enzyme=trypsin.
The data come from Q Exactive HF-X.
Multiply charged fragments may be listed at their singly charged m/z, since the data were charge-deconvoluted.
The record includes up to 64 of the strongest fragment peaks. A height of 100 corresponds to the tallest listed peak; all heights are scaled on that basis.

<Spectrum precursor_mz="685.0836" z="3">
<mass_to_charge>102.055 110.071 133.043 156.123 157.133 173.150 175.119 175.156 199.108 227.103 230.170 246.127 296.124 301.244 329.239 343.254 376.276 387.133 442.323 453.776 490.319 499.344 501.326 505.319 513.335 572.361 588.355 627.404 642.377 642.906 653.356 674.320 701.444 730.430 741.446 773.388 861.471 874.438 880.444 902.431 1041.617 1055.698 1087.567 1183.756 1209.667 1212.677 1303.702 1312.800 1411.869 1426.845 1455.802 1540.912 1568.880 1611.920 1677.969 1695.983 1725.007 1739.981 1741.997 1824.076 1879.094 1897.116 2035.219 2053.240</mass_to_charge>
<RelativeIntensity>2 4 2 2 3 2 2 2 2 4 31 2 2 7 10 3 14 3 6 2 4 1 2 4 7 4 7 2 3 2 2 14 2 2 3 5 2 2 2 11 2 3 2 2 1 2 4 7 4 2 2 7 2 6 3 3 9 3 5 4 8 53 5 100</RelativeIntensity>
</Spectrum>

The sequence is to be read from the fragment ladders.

Charge 3+ and m/z 685.0836 put the neutral mass of the precursor at 2052.229 Da.

Beginning at water plus a proton (19.018), read the y ions from the C-terminus:
y1 376.276: +357.258 = K(+229.16)
y2 513.335: +137.059 = H
y3 642.377: +129.042 = E
y4 741.446: +99.069 = V
y? 1426.845: +685.399 = a gap, not read here
y? 1611.920: +185.075 = a mass that would fit A + N, or G + Q
y? 1725.007: +113.087 = L/I
How far from the last y ion to MH+? 328.23 = V with the terminal +229.16

b ions read from the N-terminal end; the starting point is a proton (1.007):
b1 329.239: +328.232 = V with the terminal +229.16
b2 442.323: +113.084 = L/I
b3 499.344: +57.021 = G
b4 627.404: +128.060 = Q
b6 1055.698: +428.294 = a mass that would fit A + K(+229.16)
b7 1183.756: +128.058 = Q
b8 1312.800: +129.044 = E
b9 1411.869: +99.069 = V
b10 1540.912: +129.043 = E
b11 1677.969: +137.057 = H
Mass difference, last b ion to MH+ minus H2O: 357.26 = K(+229.16)

These steps get as far as (tmt)-VLGQ(428.294 Da)QEVEHK(tmt), leaving the gaps open. Leu and Ile weigh the same, so both are written L.

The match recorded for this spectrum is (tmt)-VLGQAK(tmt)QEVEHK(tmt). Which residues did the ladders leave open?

Gap 428.294 -> AK(tmt) (428.295)
Total: 2052.230 Da calculated, 2052.229 Da from the precursor.

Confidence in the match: 99%
Ion assignments: 376.28 [y1] | 513.34 [y2] | 642.38 [y3] | 741.45 [y4] | 1426.85 [y8] | 1611.92 [y10] | 1725.01 [y11] | 329.24 [b1] | 442.32 [b2] | 499.34 [b3] | 627.40 [b4] | 1055.70 [b6] | 1183.76 [b7] | 1312.80 [b8] | 1411.87 [b9] | 1540.91 [b10] | 1677.97 [b11] | 301.24 [a1] | 2053.24 [precursor] | 102.06 [imm. E] | 110.07 [imm. H] | 230.17 [whole tag]